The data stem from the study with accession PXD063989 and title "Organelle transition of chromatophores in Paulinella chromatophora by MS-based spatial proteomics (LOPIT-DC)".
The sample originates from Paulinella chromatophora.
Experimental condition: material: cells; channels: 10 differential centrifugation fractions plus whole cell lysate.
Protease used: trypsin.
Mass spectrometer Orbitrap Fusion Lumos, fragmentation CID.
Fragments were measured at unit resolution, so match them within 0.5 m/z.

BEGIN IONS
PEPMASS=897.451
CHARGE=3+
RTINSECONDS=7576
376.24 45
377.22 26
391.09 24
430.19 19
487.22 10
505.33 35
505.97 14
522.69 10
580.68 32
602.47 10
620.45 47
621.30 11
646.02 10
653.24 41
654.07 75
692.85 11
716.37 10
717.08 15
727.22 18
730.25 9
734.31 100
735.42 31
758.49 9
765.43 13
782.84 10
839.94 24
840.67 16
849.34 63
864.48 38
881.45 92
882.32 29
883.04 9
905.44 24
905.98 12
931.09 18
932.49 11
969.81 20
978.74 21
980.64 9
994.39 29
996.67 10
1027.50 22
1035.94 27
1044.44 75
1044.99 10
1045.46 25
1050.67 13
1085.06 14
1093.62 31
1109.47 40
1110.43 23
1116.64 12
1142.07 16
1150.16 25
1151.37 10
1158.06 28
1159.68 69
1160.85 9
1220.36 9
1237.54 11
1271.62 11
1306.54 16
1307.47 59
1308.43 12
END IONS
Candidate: [TMT6plex]-SIGDQSNIDFFQDLFNDEK[TMT6plex]
Conf.: 0.99
Mods: a TMT 6/10/11-plex tag on the N-terminus and a TMT 6/10/11-plex tag on K19 | Cleavages seen: 15 of 18 | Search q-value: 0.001 | Protein: Bacterioferritin (bfr, A6YIN5) | Residues: 112-130 | Observed mass: 2689.331 Da
Interpreted peaks:
ion	m/z
y_1	376.24
b_2	430.19
b_3	487.22
y_2	505.33
b_9^2+	580.68
y_3	620.45
y_3 isotope	621.30
b_10^2+	654.07
y_9^2+	692.85
y_4-H2O	716.37
b_11^2+	727.22
b_5	730.25
y_4	734.31
y_4 isotope	735.42
b_13-H2O^2+	839.94
b_13^2+	849.34
y_5	881.45
y_5 isotope	882.32
b_14^2+	905.44
y_6	994.39
b_16^2+ or y_15-H2O^2+	1035.94
b_8	1044.44
y_15^2+	1044.99
b_17^2+	1093.62
y_7	1109.47
y_7 isotope	1110.43
b_18^2+	1158.06
b_9	1159.68
b_9 isotope	1160.85
y_8	1237.54
b_10	1306.54